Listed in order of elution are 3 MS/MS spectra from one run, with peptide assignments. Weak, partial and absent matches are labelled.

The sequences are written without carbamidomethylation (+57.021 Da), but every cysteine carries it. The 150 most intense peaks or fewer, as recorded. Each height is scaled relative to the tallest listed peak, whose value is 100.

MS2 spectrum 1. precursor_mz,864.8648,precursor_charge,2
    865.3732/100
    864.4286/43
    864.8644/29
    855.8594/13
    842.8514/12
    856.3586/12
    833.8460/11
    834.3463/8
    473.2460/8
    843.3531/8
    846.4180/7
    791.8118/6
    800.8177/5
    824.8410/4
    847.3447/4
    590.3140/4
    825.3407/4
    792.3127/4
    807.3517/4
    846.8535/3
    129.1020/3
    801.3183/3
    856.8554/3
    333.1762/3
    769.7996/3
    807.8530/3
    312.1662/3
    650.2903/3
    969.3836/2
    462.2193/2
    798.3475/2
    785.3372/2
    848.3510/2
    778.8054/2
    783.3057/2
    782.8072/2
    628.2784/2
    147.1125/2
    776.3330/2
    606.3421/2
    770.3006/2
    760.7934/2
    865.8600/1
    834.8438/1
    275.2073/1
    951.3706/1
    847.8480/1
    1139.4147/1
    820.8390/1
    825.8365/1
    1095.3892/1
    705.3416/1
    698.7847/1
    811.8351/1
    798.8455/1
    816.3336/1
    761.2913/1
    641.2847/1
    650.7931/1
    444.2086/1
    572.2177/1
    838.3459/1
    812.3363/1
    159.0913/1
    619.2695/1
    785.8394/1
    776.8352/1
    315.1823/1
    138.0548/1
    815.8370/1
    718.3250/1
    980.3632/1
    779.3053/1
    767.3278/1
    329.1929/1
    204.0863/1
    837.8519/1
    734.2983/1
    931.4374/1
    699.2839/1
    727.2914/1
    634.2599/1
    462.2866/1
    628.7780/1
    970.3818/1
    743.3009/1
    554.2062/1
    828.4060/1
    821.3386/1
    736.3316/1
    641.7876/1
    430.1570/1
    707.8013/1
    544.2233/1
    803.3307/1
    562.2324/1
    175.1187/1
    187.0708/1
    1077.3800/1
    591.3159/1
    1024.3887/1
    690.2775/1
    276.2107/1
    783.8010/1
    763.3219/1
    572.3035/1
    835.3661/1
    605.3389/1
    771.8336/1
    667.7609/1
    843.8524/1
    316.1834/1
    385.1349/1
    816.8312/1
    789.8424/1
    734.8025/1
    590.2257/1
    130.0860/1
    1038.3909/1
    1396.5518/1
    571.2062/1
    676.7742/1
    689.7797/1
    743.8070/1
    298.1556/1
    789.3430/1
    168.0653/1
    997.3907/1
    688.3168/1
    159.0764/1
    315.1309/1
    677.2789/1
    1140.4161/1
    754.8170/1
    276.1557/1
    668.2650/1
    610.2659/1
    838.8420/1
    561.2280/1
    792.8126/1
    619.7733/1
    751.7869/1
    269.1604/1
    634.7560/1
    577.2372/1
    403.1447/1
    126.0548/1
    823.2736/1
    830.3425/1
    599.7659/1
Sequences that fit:
1) DAQDTTKPEDKEGEK with a calcium ion in place of two protons (+37.947 Da) (unlocalised) | 90%
Annotated peaks: y1-H2O (129.1020) | y1-NH3 (130.0860) | y1 (147.1125) | a2 (159.0764) | b2 (187.0708) | y2 (276.1557) | b3 (315.1309) | y3 (333.1762) | b4 (430.1570) | y4-H2O (444.2086) | y4 (462.2193) | y5-H2O (572.3035) | y5 (590.3140) | y5+i (591.3159) | y10²⁺ (599.7659) | b11²⁺ (634.2599) | b11²⁺+i (634.7560) | y11-H2O²⁺ (641.2847) | y11-H2O²⁺+i (641.7876) | y11²⁺ (650.2903) | y11²⁺+i (650.7931) | y6-NH3 (688.3168) | b12-H2O²⁺ (689.7797) | b12-H2O²⁺+i (690.2775) | b12²⁺ (698.7847) | b12²⁺+i (699.2839) | y6 (705.3416) | y12²⁺ (707.8013) | b13²⁺ (727.2914) | y13-NH3²⁺ (763.3219) | y13²⁺ (771.8336) | b14-H2O²⁺ (782.8072) | b14-H2O²⁺+i (783.3057) | b14-H2O²⁺+2i (783.8010) | b14²⁺ (791.8118) | b14²⁺+i (792.3127) | b14²⁺+2i (792.8126) | y14-H2O²⁺ (798.3475) | y14-H2O²⁺+i (798.8455) | y14²⁺ (807.3517) | y14²⁺+i (807.8530) | precursor-H2O²⁺ (855.8594) | precursor-H2O²⁺+i (856.3586) | precursor-H2O²⁺+2i (856.8554) | precursor²⁺ (864.8644) | y8-H2O (951.3706) | y8 (969.3836) | y8+i (970.3818) | b9 (1024.3887) | b10 (1139.4147) | b10+i (1140.4161) | b12 (1396.5518)

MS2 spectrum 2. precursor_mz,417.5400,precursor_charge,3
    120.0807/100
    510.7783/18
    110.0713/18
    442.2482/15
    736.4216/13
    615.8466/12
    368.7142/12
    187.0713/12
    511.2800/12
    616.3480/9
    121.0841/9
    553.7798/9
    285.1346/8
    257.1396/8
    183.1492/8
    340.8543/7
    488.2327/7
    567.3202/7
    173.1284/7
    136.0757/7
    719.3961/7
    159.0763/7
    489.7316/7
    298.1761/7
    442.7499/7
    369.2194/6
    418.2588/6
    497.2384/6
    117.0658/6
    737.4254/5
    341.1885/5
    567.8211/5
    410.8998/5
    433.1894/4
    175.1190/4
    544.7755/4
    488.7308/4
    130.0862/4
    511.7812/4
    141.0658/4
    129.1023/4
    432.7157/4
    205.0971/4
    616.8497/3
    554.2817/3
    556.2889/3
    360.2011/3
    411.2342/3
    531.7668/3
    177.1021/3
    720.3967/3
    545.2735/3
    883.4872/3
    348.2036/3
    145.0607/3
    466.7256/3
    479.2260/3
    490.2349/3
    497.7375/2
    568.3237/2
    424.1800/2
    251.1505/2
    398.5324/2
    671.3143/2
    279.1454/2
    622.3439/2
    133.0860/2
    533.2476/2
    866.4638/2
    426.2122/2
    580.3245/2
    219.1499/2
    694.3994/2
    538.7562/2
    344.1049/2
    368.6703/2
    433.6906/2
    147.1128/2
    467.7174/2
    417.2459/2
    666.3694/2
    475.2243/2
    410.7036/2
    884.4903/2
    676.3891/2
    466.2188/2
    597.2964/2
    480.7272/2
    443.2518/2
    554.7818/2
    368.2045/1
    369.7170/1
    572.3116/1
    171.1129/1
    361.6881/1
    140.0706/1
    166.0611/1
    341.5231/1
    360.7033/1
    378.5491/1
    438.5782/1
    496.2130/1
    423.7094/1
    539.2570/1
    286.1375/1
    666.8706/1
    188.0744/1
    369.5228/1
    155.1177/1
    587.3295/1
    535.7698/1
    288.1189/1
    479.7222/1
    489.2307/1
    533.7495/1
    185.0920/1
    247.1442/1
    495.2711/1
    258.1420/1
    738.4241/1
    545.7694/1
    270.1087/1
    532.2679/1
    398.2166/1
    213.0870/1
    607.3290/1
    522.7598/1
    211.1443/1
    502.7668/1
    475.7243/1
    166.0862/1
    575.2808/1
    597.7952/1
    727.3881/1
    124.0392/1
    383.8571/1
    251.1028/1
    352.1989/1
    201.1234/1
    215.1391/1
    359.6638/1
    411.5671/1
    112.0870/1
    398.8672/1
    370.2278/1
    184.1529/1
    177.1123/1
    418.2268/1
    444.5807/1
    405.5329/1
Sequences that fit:
1) GSLESTLAHGLK with a calcium ion in place of two protons (+37.947 Da); the site is not settled | 30%
Annotated peaks: immonium H (110.0713) | a2 (117.0658) | y1-H2O (129.1023) | y1-NH3 (130.0862) | b2 (145.0607) | y1 (147.1128) | y10³⁺ (369.5228) | y7²⁺ (370.2278) | y11³⁺ (398.5324) | y11³⁺+i (398.8672) | y9-H2O²⁺ (488.2327) | y9-H2O²⁺+i (488.7308) | y9-H2O²⁺+2i (489.2307) | b10²⁺ (496.2130) | y9²⁺ (497.2384) | y9²⁺+i (497.7375) | y10-H2O²⁺ (544.7755) | y10-H2O²⁺+i (545.2735) | y10²⁺ (553.7798) | y10²⁺+i (554.2817) | y10²⁺+2i (554.7818) | y11²⁺ (597.2964) | y11²⁺+i (597.7952)

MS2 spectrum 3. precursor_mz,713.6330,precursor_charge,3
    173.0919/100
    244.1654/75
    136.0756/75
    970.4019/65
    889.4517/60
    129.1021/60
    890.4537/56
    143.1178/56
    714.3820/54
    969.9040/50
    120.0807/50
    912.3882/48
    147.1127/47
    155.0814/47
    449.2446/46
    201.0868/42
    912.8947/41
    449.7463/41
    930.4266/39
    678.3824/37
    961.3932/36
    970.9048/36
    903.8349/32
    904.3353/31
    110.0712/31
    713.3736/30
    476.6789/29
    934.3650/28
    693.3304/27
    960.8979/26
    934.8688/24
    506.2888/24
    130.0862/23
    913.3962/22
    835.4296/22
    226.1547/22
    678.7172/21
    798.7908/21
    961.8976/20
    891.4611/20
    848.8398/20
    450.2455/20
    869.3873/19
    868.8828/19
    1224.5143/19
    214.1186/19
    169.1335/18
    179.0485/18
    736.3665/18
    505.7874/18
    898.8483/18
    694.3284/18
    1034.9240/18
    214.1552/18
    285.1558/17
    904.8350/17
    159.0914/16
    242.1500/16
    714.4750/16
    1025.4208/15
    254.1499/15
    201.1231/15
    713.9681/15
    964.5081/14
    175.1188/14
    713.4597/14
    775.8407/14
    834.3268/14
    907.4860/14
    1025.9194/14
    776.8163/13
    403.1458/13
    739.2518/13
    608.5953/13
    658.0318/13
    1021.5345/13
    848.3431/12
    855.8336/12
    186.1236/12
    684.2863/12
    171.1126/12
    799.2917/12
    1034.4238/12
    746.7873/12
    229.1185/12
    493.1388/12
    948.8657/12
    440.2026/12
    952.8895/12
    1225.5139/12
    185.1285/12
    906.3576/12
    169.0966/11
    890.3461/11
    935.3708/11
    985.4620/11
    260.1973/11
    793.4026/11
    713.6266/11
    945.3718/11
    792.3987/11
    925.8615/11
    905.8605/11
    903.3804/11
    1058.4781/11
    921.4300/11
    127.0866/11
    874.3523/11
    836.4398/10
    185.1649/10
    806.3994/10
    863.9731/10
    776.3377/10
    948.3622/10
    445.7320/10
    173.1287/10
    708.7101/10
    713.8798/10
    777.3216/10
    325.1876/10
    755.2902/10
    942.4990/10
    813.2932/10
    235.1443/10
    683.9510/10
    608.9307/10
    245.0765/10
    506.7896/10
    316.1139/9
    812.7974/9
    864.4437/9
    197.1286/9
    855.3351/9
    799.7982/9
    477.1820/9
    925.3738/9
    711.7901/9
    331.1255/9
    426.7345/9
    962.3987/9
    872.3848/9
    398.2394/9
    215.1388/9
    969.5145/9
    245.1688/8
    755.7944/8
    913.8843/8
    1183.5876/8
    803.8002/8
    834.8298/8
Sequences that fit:
1) AEDSGEYHCVYQFLSAPK with a calcium ion in place of two protons (+37.947 Da); the site is not settled | 40%
Annotated peaks: immonium H (110.0712) | immonium F (120.0807) | y1-H2O (129.1021) | y1-NH3 (130.0862) | immonium Y (136.0756) | y1 (147.1127) | a2 (173.0919) | b2 (201.0868) | y2-H2O (226.1547) | y2 (244.1654) | y2+i (245.1688) | b3 (316.1139) | b4 (403.1458) | y15³⁺ (608.5953) | y15³⁺+i (608.9307) | precursor³⁺ (713.6266) | b12²⁺ (739.2518) | y15-H2O²⁺ (903.3804) | b15-H2O²⁺ (903.8349) | b15-H2O²⁺+i (904.3353) | b15-H2O²⁺+2i (904.8350) | y15²⁺ (912.3882) | y15²⁺+i (912.8947) | y15²⁺+2i (913.3962) | b16²⁺ (948.3622) | b16²⁺+i (948.8657) | y16-H2O²⁺ (960.8979) | y16-NH3²⁺ (961.3932) | y16-NH3²⁺+i (961.8976) | y16-NH3²⁺+2i (962.3987) | y16²⁺ (969.9040) | y16²⁺+i (970.4019) | y16²⁺+2i (970.9048) | y17-H2O²⁺ (1025.4208) | y17-H2O²⁺+i (1025.9194) | y17²⁺ (1034.4238) | y17²⁺+i (1034.9240)

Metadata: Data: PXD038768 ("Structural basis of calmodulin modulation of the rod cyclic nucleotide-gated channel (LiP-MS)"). Biological source: Bos taurus. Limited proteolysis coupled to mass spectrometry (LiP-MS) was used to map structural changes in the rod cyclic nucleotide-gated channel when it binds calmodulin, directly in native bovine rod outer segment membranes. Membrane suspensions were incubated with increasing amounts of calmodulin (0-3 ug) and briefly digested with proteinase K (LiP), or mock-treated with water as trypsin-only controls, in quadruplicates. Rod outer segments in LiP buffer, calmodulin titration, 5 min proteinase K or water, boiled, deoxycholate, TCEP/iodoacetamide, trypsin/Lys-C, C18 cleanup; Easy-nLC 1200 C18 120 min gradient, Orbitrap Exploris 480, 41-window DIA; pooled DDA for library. Sample conditions: material: rod outer segment membranes. Protease used: trypsin. The spectra come from Orbitrap Exploris 480, and fragmentation was by HCD.